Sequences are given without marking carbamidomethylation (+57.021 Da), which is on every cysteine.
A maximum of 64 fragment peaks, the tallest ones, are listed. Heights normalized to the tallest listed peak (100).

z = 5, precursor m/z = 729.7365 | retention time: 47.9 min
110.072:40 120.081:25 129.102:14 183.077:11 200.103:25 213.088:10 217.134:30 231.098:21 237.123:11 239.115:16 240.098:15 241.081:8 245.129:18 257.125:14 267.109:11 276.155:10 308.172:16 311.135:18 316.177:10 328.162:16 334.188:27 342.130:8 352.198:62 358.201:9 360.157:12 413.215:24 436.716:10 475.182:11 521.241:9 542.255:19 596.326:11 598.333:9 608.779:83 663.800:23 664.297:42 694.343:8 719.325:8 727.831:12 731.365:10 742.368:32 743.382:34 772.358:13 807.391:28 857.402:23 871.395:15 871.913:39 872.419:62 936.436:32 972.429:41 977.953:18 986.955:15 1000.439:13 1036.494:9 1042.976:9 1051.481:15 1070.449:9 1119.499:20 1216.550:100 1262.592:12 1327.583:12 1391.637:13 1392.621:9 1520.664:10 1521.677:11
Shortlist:
1. LTHPFFEPFRDPEEETEAQQPFDDSLEHEK | 99%
Modifications: none | Molecular formula: C163H230N40O56 | Calculated mass: 3643.6379 Da | Precursor error: +2.2 ppm | Bonds covered: 18 of 29 | Taxon: Homo sapiens | Precursor neutral mass: 3643.646 Da
Marked peaks: 110.072 [imm(H)]; 120.081 [imm(F)]; 129.102 [y1-H2O]; 200.103 [internal AQ]; 213.088 [internal DP]; 217.134 [internal PF-CO]; 231.098 [internal ET]; 239.115 [internal TH]; 245.129 [internal PF]; 257.125 [internal QQ]; 267.109 [internal EH]; 276.155 [y2]; 328.162 [internal AQQ]; 334.188 [b3-H2O]; 342.130 [internal DPE]; 352.198 [b3]; 360.157 [internal PFD]; 413.215 [y3]; 436.716 [b7++]; 475.182 [internal PFDD]; 521.241 [internal PFFE]; 542.255 [y4]; 596.326 [b5]; 608.779 [y10++]; 663.800 [y11-H2O++]; 664.297 [y11-NH3++]; 694.343 [b11++]; 727.831 [y12-H2O++]; 742.368 [y6]; 743.382 [b6]; 772.358 [y13++]; 807.391 [b13++]; 857.402 [y7]; 871.913 [b14++]; 872.419 [b14++ 13C]; 936.436 [b15++]; 972.429 [y8]; 977.953 [b16-H2O++]; 986.955 [b16++]; 1042.976 [b17-NH3++]; 1051.481 [b17++]; 1119.499 [y9]; 1216.550 [y10]; 1327.583 [y11-NH3]

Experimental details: Species: Homo sapiens. Ion dissociation was performed by HCD.